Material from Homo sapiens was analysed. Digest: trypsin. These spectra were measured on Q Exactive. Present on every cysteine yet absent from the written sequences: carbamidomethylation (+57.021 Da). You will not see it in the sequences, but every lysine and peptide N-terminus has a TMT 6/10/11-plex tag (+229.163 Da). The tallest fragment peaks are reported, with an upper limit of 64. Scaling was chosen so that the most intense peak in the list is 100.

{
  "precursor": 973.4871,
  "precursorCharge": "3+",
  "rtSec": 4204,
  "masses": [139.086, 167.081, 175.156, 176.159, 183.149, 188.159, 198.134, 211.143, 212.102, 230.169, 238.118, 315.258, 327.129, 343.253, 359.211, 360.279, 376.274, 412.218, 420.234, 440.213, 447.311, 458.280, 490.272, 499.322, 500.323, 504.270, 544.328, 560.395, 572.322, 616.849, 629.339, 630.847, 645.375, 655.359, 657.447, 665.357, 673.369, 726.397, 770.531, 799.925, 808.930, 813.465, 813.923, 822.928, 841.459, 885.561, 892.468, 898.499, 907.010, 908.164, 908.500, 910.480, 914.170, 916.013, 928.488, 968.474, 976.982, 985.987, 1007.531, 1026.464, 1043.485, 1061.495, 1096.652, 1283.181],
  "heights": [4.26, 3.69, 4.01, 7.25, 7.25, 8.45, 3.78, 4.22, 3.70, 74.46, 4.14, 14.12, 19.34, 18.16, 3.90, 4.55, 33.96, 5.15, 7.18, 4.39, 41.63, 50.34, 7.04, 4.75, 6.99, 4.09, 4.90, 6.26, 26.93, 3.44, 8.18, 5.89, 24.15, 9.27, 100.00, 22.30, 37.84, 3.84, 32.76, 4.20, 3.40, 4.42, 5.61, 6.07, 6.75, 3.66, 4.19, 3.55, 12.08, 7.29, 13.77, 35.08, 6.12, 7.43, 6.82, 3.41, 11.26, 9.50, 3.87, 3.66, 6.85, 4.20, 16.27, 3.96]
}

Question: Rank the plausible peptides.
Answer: LDNTPAS(ph)PPRS(ph)PAEPNDIPIAK [almost certain, 99%]

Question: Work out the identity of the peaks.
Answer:
m/z 376.274: y1
m/z 447.311: y2
m/z 560.395: y3
m/z 657.447: y4
m/z 770.531: y5
m/z 885.561: y6
m/z 1096.652: y8
m/z 343.253: b1
m/z 458.280: b2
m/z 572.322: b3
m/z 673.369: b4
m/z 841.459: b6
m/z 907.010: y15-H3PO4++
m/z 655.359: b4-H2O
m/z 910.480: b7-H3PO4
m/z 1007.531: b8-H3PO4
m/z 630.847: b10-H3PO4++
m/z 315.258: a1
m/z 544.328: a3
m/z 645.375: a4
m/z 813.465: a6
m/z 183.149: int. IP-CO
m/z 211.143: int. IP
m/z 212.102: int. PN
m/z 327.129: int. PND
m/z 440.213: int. PNDI
m/z 230.169: intact tag

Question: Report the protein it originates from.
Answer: Transforming acidic coiled-coil-containing protein 2 (TACC2, O95359), residues 2311 to 2332.

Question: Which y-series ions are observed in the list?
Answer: y1, y2, y3, y4, y5, y6 and y8.

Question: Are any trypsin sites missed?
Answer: 1 missed, following R10.

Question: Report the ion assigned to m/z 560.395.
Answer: Ion: y3. m/z: 560.395. Corresponds to the last 3 residues (IAK), charge 1+.